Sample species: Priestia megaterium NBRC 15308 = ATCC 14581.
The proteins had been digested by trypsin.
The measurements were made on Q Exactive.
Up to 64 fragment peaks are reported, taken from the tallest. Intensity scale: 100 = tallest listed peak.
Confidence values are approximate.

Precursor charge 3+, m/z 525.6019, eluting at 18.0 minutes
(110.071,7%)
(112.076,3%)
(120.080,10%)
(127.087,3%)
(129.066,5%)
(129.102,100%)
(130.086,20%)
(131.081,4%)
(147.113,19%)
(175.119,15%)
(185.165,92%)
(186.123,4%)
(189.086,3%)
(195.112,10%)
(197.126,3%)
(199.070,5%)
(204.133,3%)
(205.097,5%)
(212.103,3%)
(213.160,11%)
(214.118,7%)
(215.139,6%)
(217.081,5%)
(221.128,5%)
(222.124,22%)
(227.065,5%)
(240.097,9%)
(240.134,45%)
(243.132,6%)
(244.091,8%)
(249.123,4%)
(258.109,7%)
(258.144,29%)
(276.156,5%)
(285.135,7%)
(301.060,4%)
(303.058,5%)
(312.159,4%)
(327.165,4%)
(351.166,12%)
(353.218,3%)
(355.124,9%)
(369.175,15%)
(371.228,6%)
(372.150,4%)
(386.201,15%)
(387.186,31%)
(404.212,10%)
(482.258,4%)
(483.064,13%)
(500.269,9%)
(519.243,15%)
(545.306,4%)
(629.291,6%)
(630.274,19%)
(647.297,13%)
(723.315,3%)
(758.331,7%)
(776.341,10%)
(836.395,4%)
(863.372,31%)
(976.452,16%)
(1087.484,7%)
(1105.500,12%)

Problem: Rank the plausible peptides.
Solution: VIEKELSEQDQEK, probability 99%

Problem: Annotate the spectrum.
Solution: {"129.102": "y1-H2O", "130.086": "y1-NH3", "147.113": "y1", "185.165": "a2", "189.086": "internal SE-CO", "199.070": "internal SE-H2O", "213.160": "b2", "215.139": "internal IE-CO", "217.081": "internal SE", "240.097": "internal EQ-H2O", "243.132": "internal IE", "244.091": "internal QD", "258.109": "internal EQ", "258.144": "y2-H2O", "276.156": "y2", "353.218": "internal IEK-H2O", "371.228": "internal IEK", "372.150": "internal QDQ", "386.201": "y3-H2O", "387.186": "y3-NH3", "404.212": "y3", "500.269": "internal IEKE", "519.243": "y4", "629.291": "y5-H2O", "630.274": "y5-NH3", "647.297": "y5", "758.331": "y6-H2O", "776.341": "y6", "863.372": "y7", "976.452": "y8", "1087.484": "y9-H2O", "1105.500": "y9"}

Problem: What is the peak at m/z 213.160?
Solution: m/z 213.160 represents b2, namely the first 2 residues (VI), charge 1+.

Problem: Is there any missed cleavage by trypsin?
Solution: The missed-cleavage count is 1, with no cut after K4.

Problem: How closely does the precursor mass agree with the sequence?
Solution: Theoretical m/z 525.6018; mass error +0.2 ppm.

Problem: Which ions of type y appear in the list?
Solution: y1, y2, y3, y4, y5, y6, y7, y8 and y9.